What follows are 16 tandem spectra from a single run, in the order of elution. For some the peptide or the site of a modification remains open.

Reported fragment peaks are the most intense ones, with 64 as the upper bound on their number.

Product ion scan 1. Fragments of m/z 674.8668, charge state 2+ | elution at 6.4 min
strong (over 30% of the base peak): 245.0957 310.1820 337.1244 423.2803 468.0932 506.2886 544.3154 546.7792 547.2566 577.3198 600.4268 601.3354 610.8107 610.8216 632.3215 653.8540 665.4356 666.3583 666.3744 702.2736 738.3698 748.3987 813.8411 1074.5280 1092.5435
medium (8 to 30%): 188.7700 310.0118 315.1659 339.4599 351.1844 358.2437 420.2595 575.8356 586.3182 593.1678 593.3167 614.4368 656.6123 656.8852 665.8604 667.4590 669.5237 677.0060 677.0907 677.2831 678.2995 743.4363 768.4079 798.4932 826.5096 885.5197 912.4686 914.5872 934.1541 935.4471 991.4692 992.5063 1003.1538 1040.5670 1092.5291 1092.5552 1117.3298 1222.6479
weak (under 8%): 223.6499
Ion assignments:
  310.1820 y2
  991.4692 y8
  1092.5291 y9
  546.7792 y9++
  610.8216 y10++
  358.2437 b3
  544.3154 b5
  601.3354 b6
  748.3987 b7
  420.2595 y3-H2O
  1074.5280 y9-H2O
  665.8604 parent-H2O++
  666.3583 parent-NH3++
Putative peptide: KKTGEGFYKYK (0.99)
From protein: Hydroxyacyl-coenzyme A dehydrogenase, mitochondrial (Hadh, Q61425)
Observed mass: 1347.719 Da

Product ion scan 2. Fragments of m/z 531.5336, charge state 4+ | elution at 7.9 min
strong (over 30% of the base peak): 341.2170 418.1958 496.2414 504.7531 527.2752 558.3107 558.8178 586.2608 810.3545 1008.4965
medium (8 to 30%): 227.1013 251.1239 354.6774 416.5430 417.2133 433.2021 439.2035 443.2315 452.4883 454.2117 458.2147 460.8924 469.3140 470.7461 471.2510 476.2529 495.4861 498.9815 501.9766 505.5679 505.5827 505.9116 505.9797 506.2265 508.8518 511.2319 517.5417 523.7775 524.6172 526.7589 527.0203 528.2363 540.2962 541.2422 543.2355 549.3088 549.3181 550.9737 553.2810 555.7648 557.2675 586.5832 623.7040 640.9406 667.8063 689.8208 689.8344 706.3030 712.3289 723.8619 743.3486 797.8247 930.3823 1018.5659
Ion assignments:
  341.2170 y3
  469.3140 y4
  1018.5659 y9
  558.3107 y10++
  443.2315 b4
  743.3486 b7
  1008.4965 b9
  504.7531 b9++
  553.2810 b10++
  689.8208 b13++
  549.3088 y10-H2O++
  496.2414 b9-NH3++
  527.0203 parent-H2O++++
  527.2752 parent-NH3++++
  558.8178 y10++ iso1
Putative peptide: GTQREGNHKPGTDYLKPPK (0.90)
From protein: Arginase-1 (Arg1, Q61176)
Observed mass: 2122.105 Da

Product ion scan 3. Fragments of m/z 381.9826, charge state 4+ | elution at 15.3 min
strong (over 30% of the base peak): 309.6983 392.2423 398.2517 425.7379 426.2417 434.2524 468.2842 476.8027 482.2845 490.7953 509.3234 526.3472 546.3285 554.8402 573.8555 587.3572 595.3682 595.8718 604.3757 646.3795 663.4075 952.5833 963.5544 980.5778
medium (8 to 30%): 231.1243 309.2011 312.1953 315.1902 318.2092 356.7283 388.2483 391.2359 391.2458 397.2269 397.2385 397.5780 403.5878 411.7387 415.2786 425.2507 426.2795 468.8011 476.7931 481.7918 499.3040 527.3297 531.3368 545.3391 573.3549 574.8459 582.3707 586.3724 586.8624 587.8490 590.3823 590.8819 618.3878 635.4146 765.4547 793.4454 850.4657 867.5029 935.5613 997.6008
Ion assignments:
  398.2517 b3
  526.3472 b4
  663.4075 b5
  867.5029 b7
  434.2524 b7++
  980.5778 b8
  490.7953 b8++
  554.8402 b9++
  604.3757 b10++
  509.3234 b4-NH3
  646.3795 b5-NH3
  793.4454 b6-NH3
  397.2269 b6-NH3++
  850.4657 b7-NH3
  425.2507 b7-H2O++
  425.7379 b7-NH3++
  963.5544 b8-NH3
  481.7918 b8-H2O++
  482.2845 b8-NH3++
  546.3285 b9-NH3++
  595.3682 b10-H2O++
  635.4146 a5
  952.5833 a8
  426.2417 b7-NH3++ iso1
Putative peptide: QLRKHFGIKVPTT (0.99)
From protein: Mitochondrial dicarboxylate carrier (Slc25a10, Q9QZD8)
Observed mass: 1523.901 Da

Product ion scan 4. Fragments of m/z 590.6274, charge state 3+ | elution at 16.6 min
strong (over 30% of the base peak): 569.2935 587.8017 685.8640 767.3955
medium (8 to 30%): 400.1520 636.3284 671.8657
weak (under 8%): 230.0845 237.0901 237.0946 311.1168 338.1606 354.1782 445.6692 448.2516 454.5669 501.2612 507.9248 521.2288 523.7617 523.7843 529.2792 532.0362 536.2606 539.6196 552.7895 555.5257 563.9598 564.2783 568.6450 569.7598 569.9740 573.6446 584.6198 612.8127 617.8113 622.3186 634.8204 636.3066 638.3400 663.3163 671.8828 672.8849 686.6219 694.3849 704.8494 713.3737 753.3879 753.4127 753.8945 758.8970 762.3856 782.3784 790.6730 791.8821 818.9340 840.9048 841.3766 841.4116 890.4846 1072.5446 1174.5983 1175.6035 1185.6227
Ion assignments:
  237.0901 y2
  400.1520 y3
  663.3163 b6
  1174.5983 b12
  587.8017 b12++
  636.3284 b13++
  685.8640 b14++
  767.3955 b15++
  840.9048 b16++
  569.2935 parent-CH4SO+++
  584.6198 parent-H2O+++
  841.4116 b16++ iso1
  1175.6035 b12 iso1
Putative peptide: KGNYAERVGAGAPVYM[Oxidation]A (0.90)
Observed mass: 1768.860 Da

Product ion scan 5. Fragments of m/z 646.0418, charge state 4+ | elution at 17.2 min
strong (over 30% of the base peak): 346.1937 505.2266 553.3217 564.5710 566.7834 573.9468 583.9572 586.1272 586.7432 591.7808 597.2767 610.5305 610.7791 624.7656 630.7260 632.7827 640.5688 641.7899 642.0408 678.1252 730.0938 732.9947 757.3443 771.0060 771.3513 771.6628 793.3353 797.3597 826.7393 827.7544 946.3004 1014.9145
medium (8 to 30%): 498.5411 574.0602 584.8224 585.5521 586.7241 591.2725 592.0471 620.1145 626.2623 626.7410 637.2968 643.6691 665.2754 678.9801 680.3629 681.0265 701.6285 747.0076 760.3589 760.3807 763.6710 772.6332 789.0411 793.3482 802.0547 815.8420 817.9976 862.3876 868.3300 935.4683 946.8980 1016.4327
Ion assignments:
  553.3217 y4
  757.3443 y12++
  505.2266 y12+++
  793.3353 b6
  1014.9145 b16++
  641.7899 parent-NH3++++
  642.0408 parent-NH3++++ iso1
Putative peptide: [Acetyl]-TKDYQDFQHLDNDNDHHQLR (0.60)
Observed mass: 2580.138 Da

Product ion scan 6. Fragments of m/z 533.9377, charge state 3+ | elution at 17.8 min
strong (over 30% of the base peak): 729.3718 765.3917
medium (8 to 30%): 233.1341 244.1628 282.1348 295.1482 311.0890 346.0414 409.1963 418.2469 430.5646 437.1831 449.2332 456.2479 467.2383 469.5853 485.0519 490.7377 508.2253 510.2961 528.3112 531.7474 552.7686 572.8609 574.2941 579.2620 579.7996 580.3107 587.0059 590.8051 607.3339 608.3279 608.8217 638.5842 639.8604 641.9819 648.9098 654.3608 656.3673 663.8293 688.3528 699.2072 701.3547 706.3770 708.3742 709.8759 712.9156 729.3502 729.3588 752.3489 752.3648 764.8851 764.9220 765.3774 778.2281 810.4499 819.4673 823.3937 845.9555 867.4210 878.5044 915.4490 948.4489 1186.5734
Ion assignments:
  244.1628 y2
  706.3770 y6
  819.4673 y7
  579.7996 y10++
  729.3588 y14++
  764.8851 y15++
  579.2620 b7
  295.1482 y5-H2O++
  688.3528 y6-H2O
  467.2383 y8-NH3++
  663.8293 y12-NH3++
  552.7686 b12-H2O++
  765.3917 y15++ iso1
Putative peptide: AAGGQGHAMIVEAYPK (0.90)
From protein: Trifunctional enzyme subunit beta, mitochondrial (Hadhb, Q99JY0)
Observed mass: 1598.791 Da

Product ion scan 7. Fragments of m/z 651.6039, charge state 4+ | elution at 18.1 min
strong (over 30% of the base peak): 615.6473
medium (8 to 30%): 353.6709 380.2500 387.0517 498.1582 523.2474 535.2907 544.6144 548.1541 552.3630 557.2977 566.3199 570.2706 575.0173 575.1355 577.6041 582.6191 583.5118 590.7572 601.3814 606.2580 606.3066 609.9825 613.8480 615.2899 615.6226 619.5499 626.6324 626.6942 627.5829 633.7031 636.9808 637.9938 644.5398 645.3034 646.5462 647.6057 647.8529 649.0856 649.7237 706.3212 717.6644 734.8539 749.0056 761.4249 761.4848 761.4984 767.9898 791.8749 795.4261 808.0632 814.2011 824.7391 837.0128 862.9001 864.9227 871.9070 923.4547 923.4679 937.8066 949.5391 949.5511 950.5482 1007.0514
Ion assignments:
  380.2500 y6++
  601.3814 y10++
  949.5511 y16++
  1007.0514 y17++
  706.3212 b5
  353.6709 b5++
  544.6144 b13+++
  582.6191 b14+++
  615.6473 b15+++
  864.9227 b14-NH3++
Putative peptide: RRYDDPEVQKDTKNVPFKIVR (0.90)
From protein: Stress-70 protein, mitochondrial (Hspa9, P38647)
Observed mass: 2602.386 Da

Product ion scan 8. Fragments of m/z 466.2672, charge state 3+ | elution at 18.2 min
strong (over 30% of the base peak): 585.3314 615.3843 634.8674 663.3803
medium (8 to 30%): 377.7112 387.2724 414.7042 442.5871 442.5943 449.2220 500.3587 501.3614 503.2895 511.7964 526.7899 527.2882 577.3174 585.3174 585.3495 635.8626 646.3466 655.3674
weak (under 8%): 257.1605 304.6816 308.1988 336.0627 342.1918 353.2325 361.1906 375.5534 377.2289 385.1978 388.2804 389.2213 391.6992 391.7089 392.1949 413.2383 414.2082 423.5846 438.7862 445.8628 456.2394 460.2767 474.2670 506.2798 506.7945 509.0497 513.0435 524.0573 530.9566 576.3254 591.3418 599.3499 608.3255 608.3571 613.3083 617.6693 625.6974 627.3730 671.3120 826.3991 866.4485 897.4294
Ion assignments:
  387.2724 y3
  500.3587 y4
  615.3843 y5
  308.1988 y5++
  511.7964 y9++
  585.3314 y10++
  634.8674 y11++
  663.3803 y12++
  442.5871 y12+++
  391.7089 b8++
  897.4294 b9
  449.2220 b9++
  257.1605 y2-NH3
  503.2895 y9-NH3++
  576.3254 y10-H2O++
Putative peptide: AGVFRGGHDILVR (0.99)
From protein: Coatomer subunit gamma-1 (Copg1, Q9QZE5)
Observed mass: 1395.780 Da

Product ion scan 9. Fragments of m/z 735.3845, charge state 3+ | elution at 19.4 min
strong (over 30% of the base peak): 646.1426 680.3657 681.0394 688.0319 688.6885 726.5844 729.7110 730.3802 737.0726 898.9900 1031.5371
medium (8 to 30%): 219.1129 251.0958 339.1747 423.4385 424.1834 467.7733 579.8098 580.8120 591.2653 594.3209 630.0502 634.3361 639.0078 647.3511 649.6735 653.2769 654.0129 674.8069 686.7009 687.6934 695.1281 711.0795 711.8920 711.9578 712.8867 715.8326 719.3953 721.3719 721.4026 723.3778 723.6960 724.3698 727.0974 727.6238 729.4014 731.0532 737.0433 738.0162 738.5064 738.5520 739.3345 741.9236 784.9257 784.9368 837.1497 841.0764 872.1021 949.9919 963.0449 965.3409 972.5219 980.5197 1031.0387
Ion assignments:
  719.3953 y5
  579.8098 y9++
  784.9368 y13++
  898.9900 y15++
  980.5197 y16++
  654.0129 y16+++
  1031.0387 y17++
  687.6934 y17+++
  711.8920 y12-H2O++
  729.7110 parent-NH3+++
  1031.5371 y17++ iso1
Putative peptide: [Acetyl]-TTYNNKGPKPERGRFLHF (0.90)
From protein: 4-hydroxyphenylpyruvate dioxygenase (Hpd, P49429)
Observed mass: 2203.132 Da

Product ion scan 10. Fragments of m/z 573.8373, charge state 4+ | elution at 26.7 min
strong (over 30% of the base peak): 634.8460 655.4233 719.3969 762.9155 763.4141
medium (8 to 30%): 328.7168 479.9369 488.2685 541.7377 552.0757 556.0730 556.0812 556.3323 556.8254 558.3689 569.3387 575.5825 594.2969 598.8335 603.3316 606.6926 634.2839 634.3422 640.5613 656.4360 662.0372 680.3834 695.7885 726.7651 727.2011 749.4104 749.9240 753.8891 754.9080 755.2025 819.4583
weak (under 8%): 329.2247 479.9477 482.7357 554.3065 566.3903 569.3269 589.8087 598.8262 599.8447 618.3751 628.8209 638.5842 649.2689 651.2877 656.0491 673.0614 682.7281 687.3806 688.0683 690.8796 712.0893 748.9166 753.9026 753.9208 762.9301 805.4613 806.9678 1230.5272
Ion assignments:
  558.3689 y5
  655.4233 y6
  556.0730 y21++++
  554.3065 b6
  634.3422 b12++
  690.8796 b13++
  719.3969 b14++
  479.9369 b14+++
  762.9155 b15++
  819.4583 b16++
  569.3387 y11-NH3++
  753.9026 b15-H2O++
  569.3269 parent-H2O++++
  763.4141 b15++ iso1
Putative peptide: APAASRLRVESELGSLPKRALA (0.90)
From protein: Peroxisomal membrane protein 2 (Pxmp2, P42925)
Observed mass: 2291.320 Da

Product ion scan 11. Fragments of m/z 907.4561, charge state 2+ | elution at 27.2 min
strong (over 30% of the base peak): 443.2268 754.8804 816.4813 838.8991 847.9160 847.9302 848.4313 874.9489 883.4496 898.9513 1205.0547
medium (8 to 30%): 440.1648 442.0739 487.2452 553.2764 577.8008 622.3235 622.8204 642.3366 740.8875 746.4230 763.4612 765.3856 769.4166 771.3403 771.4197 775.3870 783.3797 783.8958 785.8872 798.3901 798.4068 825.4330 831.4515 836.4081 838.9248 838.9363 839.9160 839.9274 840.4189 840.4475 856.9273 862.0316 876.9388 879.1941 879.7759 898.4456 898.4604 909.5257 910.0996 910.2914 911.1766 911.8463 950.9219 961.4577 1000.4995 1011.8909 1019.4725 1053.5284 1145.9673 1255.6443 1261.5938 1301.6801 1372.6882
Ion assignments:
  443.2268 y4
  1000.4995 b9
  622.3235 b12++
  754.8804 b14++
  798.3901 b15++
  847.9302 b16++
  553.2764 y5-H2O
  577.8008 b11-H2O++
  838.9248 b16-H2O++
  898.4456 parent-H2O++
  898.9513 parent-NH3++
  848.4313 b16++ iso1
Putative peptide: [Acetyl]-SGQSLTDRITAAQHSVT (0.90)
From protein: Phosphatidylinositol-binding clathrin assembly protein (Picalm, Q7M6Y3)
Observed mass: 1812.898 Da

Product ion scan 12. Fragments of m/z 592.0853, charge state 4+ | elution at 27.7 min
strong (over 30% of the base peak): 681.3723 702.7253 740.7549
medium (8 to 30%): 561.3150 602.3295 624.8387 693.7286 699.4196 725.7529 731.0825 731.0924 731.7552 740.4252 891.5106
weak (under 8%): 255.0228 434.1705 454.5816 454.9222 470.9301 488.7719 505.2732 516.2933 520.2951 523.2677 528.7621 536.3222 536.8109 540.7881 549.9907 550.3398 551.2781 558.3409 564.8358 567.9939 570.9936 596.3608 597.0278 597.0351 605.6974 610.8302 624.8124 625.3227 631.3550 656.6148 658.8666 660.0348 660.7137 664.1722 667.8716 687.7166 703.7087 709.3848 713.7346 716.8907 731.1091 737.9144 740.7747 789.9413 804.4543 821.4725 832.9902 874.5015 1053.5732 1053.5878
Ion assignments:
  551.2781 y4
  891.5106 y7
  540.7881 b9++
  624.8387 b11++
  681.3723 b12++
  454.5816 b12+++
  737.9144 b13++
  605.6974 b16+++
  660.0348 b17+++
  1053.5878 b18++
  702.7253 b18+++
  740.4252 b19+++
  821.4725 b15-NH3++
  561.3150 int(LRYQ)
  740.7549 b19+++ iso1
Putative peptide: SMAKKYNRTPALIALRYQLQ (0.90)
Observed mass: 2364.312 Da

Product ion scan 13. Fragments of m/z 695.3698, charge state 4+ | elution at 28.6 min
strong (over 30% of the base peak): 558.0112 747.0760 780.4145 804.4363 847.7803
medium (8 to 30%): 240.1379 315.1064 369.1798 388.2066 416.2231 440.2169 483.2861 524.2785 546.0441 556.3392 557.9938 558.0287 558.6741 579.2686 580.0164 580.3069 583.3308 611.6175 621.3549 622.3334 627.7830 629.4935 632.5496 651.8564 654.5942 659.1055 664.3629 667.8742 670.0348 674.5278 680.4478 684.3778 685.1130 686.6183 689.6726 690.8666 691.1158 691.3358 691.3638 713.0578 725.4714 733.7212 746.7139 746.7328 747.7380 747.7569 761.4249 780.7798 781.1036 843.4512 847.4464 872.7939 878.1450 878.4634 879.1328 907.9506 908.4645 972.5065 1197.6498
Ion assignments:
  580.3069 y5
  670.0348 y16+++
  713.0578 y17+++
  746.7328 y18+++
  780.4145 y19+++
  240.1379 b2
  369.1798 b3
  440.2169 b4
  907.9506 b15++
  733.7212 b18+++
  878.1450 b22+++
  691.3638 y6-NH3
  690.8666 parent-H2O++++
  691.1158 parent-NH3++++
Putative peptide: [Gln->pyro-Glu]-QKEATTEQQLRELFEKQKFKSAQ (0.90)
From protein: Betaine--homocysteine S-methyltransferase 1 (Bhmt, O35490)
Observed mass: 2777.450 Da

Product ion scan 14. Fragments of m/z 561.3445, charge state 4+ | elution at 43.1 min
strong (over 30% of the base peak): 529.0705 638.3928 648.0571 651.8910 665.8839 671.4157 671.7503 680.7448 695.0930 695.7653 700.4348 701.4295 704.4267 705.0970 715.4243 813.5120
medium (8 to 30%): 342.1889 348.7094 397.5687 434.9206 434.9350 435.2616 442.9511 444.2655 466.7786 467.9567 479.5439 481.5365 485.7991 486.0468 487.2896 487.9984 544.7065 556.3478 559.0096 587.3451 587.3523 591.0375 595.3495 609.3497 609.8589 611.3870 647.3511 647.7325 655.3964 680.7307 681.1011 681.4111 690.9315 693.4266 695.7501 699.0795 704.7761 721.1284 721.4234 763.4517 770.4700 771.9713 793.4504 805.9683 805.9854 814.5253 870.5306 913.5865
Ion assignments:
  587.3523 y5
  700.4348 y6
  813.5120 y7
  770.4700 y13++
  805.9854 y14++
  487.2896 b8++
  609.3497 b10++
  665.8839 b11++
  444.2655 b11+++
  715.4243 b12++
  771.9713 b13++
  647.7325 b16+++
  680.7448 b17+++
  704.4267 b18+++
  763.4517 b13-NH3++
  342.1889 int(ANR)
Putative peptide: RVTFKANRPFLVLIREVAL (0.99)
From protein: Antithrombin-III (Serpinc1, P32261)
Observed mass: 2241.349 Da

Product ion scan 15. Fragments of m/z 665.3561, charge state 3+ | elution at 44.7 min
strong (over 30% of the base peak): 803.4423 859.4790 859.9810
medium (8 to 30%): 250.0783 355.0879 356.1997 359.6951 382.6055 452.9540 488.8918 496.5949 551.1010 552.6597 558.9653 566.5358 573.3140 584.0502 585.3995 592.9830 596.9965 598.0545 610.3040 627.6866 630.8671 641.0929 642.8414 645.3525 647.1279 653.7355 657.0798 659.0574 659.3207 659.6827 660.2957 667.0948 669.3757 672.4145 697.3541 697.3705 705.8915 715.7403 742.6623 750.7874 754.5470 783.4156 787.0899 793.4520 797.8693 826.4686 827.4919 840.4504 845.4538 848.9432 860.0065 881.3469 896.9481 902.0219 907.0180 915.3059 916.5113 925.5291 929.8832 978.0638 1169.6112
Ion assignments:
  697.3705 y5
  848.9432 y13++
  669.3757 b6
  1169.6112 b10
  705.8915 b12++
  840.4504 y13-NH3++
  659.6827 parent-NH3+++
Putative peptide: [Acetyl]-AALTRNPQFQKLLEWH (0.90)
Observed mass: 1993.046 Da

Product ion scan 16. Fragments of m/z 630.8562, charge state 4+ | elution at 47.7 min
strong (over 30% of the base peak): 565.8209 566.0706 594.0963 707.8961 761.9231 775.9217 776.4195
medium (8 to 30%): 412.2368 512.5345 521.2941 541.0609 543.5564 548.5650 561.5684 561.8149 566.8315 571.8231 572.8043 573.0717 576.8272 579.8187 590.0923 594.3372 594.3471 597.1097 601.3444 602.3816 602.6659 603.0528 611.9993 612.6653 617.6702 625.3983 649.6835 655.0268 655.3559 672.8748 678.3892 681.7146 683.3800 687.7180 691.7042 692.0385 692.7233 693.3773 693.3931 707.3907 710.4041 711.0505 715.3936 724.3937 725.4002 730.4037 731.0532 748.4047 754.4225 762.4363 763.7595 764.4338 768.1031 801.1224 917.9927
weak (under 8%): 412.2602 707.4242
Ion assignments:
  579.8187 b9++
  707.3907 b12++
  775.9217 b13++
  611.9993 b15+++
  687.7180 b17+++
  730.4037 b18+++
  801.1224 b20+++
  776.4195 b13++ iso1
Putative peptide: [Acetyl]-ALWRAYQRALAAHPWKVQVLT (0.85)
Observed mass: 2519.396 Da

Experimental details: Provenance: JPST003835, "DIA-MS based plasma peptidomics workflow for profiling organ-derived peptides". The sample material stems from Mus musculus. Conditions of this sample: material: liver; extract: endogenous peptide extract. The analysis was done without digesting the sample with a protease. Measurements were performed with timsTOF HT as the instrument.